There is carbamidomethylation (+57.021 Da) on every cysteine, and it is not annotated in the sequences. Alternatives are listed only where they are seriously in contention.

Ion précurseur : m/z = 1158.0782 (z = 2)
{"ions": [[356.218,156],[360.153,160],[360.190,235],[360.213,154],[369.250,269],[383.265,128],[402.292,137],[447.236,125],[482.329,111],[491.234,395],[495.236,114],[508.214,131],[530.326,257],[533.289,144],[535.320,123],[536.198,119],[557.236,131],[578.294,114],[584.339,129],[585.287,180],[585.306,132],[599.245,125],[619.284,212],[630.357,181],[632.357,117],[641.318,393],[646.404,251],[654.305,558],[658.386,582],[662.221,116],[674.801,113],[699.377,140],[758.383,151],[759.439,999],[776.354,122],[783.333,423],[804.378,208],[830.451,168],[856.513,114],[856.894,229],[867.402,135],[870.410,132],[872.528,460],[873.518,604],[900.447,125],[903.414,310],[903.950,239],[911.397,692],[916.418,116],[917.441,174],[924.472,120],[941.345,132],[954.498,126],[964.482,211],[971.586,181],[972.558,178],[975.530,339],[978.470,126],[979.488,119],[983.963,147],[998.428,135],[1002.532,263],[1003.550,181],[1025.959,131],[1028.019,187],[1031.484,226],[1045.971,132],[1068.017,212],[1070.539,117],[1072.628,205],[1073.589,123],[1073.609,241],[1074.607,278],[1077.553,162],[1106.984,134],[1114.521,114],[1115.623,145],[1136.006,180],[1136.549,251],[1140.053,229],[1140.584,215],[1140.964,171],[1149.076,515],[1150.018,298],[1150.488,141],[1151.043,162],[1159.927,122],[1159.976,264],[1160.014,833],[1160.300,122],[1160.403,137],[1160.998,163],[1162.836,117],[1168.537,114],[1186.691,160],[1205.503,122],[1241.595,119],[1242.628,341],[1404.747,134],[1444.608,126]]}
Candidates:
  YPVMYEQSMNTVLTQEIIR	0.99
PTMs: none; Molecular formula: C102H163N25O32S2; Monoisotopic mass: 2314.1337 Da; Share of listed intensity explained: 33%; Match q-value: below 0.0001; Stretches of unproven order: Y1-P2, E16-R19
Identified fragments: 356.218 (int. EII), 360.190 (b3), 491.234 (b4), 530.326 (y4), 654.305 (b5), 658.386 (y5), 758.383 (y13-17^2), 759.439 (y6), 783.333 (b6), 872.528 (y7), 903.950 (y15-18^2), 911.397 (b7), 971.586 (y8), 978.470 (y16^2), 998.428 (b8), 1028.019 (y17^2), 1068.017 (y18-17^2), 1072.628 (y9), 1149.076 (p-18^2), 1186.691 (y10), 1404.747 (y12)

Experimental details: Derived from Adineta vaga. Experimental condition: material: whole animal soluble protein extract. Cleaved with trypsin. For these measurements the instrument was timsTOF Pro.